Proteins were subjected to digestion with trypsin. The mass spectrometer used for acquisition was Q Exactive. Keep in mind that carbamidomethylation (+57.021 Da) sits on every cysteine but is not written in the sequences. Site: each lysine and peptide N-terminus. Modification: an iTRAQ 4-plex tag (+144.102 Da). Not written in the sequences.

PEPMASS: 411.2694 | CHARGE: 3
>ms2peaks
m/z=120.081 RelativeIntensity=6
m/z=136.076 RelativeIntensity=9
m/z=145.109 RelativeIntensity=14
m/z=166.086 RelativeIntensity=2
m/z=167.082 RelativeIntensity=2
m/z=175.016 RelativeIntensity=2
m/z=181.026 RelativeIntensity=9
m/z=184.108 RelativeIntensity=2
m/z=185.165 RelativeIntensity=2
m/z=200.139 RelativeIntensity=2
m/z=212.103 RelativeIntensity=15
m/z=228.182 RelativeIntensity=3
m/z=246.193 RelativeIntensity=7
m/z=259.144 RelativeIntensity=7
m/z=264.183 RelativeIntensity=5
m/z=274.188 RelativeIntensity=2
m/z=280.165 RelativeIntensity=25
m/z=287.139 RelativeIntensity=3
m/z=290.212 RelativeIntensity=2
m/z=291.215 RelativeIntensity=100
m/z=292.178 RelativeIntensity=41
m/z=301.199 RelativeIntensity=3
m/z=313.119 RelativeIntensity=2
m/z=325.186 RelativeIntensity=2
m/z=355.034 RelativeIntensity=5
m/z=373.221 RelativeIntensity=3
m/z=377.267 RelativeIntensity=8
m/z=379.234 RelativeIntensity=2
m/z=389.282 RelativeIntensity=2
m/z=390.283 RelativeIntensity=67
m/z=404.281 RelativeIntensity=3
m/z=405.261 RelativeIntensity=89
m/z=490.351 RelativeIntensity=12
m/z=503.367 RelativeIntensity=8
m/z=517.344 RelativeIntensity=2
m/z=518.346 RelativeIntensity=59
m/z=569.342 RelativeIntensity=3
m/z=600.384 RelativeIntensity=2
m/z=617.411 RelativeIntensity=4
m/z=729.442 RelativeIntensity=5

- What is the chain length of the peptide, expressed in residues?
  Length: 8 residues.

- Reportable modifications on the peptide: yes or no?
  No modification to report.

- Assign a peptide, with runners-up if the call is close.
  1. FIIPNIVK [0.90]

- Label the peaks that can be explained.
  immonium F = 120.081; cleaved tag = 145.109; int(PN-28) = 184.108; int(PN) = 212.103; a1 = 264.183; y1-17 = 274.188; y1 = 291.215; b1 = 292.178; int(IPN) = 325.186; a2 = 377.267; y2 = 390.283; b2 = 405.261; a3 = 490.351; y3 = 503.367; b3 = 518.346; y4-17 = 600.384; y4 = 617.411; b5 = 729.442

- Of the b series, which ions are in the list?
  b1, b2, b3 and b5.

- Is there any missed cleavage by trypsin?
  The peptide contains none.